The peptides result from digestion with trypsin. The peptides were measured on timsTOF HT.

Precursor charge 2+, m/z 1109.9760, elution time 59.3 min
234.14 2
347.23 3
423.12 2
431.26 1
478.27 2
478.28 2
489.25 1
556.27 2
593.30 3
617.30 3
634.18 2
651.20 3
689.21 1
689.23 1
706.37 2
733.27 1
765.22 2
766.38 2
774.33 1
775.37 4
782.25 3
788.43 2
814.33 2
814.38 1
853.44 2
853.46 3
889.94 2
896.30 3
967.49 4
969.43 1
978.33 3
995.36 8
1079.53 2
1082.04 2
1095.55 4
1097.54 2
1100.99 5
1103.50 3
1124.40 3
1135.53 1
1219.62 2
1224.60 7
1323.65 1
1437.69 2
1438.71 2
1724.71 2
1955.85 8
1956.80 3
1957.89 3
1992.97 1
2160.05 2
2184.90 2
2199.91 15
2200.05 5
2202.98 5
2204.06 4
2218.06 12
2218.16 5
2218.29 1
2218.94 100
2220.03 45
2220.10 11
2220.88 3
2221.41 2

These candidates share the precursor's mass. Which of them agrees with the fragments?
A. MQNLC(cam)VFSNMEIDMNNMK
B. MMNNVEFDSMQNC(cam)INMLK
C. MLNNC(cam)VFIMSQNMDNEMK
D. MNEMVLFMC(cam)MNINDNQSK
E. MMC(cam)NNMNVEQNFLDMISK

It is E, MMC(cam)NNMNVEQNFLDMISK.

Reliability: 0.99
Peak labels:
- precursor, 2218.94
- b8, 995.36
- y10, 1224.60
- precursor-H2O++, 1100.99
- y8, 967.49
- y9, 1095.55
- b5, 651.20
- y3, 347.23
- b9, 1124.40
- b8-NH3, 978.33
- b7, 896.30
- y5, 593.30
- b6, 782.25
- b6-NH3, 765.22
- b5-NH3, 634.18
- y6, 706.37
- y7, 853.44
- y4, 478.27
- y2, 234.14
- b3, 423.12
- y12, 1437.69
- y11, 1323.65